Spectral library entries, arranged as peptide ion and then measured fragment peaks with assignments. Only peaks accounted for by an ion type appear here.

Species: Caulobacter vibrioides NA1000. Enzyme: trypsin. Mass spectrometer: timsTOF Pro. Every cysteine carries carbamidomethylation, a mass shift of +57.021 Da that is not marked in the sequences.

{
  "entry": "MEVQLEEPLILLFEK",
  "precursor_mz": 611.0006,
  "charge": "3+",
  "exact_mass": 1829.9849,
  "msms": [[258.142, 45, "y2-H2O"], [261.091, 167, "b2"], [276.155, 65, "y2"], [324.227, 55, "int PLI"], [340.256, 53, "int LIL"], [354.163, 49, "int LEE-H2O"], [360.155, 140, "b3"], [372.177, 69, "int LEE"], [423.223, 235, "y3"], [437.311, 122, "int PLIL"], [470.257, 114, "int EVQL"], [488.216, 374, "b4"], [503.287, 43, "int LLFE"], [536.309, 448, "y4"], [550.395, 42, "int PLILL"], [584.273, 56, "b5-NH3"], [601.295, 237, "b5"], [649.391, 764, "y5"], [730.345, 277, "b6"], [762.475, 742, "y6"], [859.384, 392, "b7"], [875.562, 182, "y7"], [972.613, 1000, "y8"], [1069.521, 107, "b9"], [1230.696, 49, "y10"]]
}
How sure: 99%

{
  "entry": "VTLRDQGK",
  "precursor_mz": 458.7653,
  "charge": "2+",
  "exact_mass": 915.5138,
  "msms": [[204.133, 44, "y2"], [332.194, 159, "y3"], [358.706, 42, "y6^2+"], [470.309, 41, "b4"], [486.267, 100, "int TLRD"], [585.333, 276, "b5"], [603.324, 115, "y5"], [685.400, 76, "a6"], [698.399, 44, "y6-H2O"], [699.382, 147, "y6-NH3"], [713.391, 176, "b6"], [716.408, 174, "y6"], [742.421, 73, "a7"], [770.422, 111, "b7"], [799.447, 178, "y7-H2O"], [800.430, 166, "y7-NH3"], [817.450, 646, "y7"], [916.520, 1000, "prec"]]
}
How sure: 99%